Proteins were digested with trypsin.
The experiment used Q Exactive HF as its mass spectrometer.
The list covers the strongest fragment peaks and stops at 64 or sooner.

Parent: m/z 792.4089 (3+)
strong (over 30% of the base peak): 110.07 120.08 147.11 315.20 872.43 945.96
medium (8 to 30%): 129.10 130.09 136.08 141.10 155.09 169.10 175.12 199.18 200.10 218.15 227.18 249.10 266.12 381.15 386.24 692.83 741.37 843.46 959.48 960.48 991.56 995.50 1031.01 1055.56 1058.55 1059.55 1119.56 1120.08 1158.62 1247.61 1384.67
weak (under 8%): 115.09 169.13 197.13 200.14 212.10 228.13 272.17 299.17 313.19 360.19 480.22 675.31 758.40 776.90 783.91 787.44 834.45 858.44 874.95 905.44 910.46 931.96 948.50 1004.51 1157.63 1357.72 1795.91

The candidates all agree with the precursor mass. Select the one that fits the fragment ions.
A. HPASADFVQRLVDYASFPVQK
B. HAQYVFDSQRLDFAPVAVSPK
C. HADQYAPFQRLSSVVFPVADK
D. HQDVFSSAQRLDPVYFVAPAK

It is D, HQDVFSSAQRLDPVYFVAPAK. The counts of b and y ions that match are 2 for A, 2 for B, 2 for C and 17 for D.

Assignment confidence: 0.99
Interpreted peaks:
m/z 147.11: y1
m/z 218.15: y2
m/z 315.20: y3
m/z 386.24: y4
m/z 991.56: y9
m/z 948.50: y17++
m/z 1055.56: y19++
m/z 266.12: b2
m/z 381.15: b3
m/z 480.22: b4
m/z 1384.67: b12
m/z 692.83: b12++
m/z 741.37: b13++
m/z 872.43: b15++
m/z 945.96: b16++
m/z 995.50: b17++
m/z 1031.01: b18++
m/z 129.10: y1-H2O
m/z 130.09: y1-NH3
m/z 200.14: y2-H2O
m/z 249.10: b2-NH3
m/z 141.10: internal-AP-CO
m/z 169.10: internal-AP
m/z 169.13: internal-PV-CO
m/z 197.13: internal-PV
m/z 200.10: internal-AQ
m/z 360.19: internal-PVY
m/z 110.07: immonium H
m/z 120.08: immonium F
m/z 136.08: immonium Y